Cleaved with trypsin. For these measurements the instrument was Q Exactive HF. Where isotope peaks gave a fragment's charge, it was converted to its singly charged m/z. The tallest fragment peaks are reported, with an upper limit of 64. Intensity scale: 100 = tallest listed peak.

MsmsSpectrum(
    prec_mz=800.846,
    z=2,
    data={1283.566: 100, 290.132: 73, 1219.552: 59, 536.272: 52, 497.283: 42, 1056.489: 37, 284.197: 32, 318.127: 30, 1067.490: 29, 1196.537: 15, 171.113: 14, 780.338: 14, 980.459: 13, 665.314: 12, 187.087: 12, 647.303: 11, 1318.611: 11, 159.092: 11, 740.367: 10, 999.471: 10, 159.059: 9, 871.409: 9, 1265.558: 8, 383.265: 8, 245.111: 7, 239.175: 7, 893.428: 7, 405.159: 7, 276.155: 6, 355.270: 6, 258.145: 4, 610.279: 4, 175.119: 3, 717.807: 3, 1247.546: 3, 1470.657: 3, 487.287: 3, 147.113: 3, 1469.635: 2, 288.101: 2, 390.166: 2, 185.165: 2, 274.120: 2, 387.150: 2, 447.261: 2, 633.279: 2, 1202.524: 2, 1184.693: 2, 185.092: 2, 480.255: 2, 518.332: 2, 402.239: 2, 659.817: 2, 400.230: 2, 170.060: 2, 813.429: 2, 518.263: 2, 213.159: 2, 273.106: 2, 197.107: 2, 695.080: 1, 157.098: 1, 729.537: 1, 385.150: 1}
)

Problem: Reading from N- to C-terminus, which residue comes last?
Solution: Lysine, symbol K.

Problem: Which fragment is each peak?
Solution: 147.113 y1, 276.155 y2, 536.272 y4, 665.314 y5, 780.338 y6, 893.428 y7, 980.459 y8, 1067.490 y9, 1196.537 y10, 1283.566 y11, 1469.635 y12, 318.127 b2, 405.159 b3, 258.145 y2-H2O, 518.263 y4-H2O, 647.303 y5-H2O, 1265.558 y11-H2O, 633.279 y11-H2O²⁺, 387.150 b3-H2O, 290.132 a2, 274.120 int(WS), 390.166 int(EPY), 159.092 imm(W)

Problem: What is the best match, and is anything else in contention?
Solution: MWSESSLDEPYEK
Match confidence: near certain, 99%

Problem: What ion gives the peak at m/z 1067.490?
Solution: It is y9 at m/z 1067.490: the last 9 residues (SSLDEPYEK), charge 1+.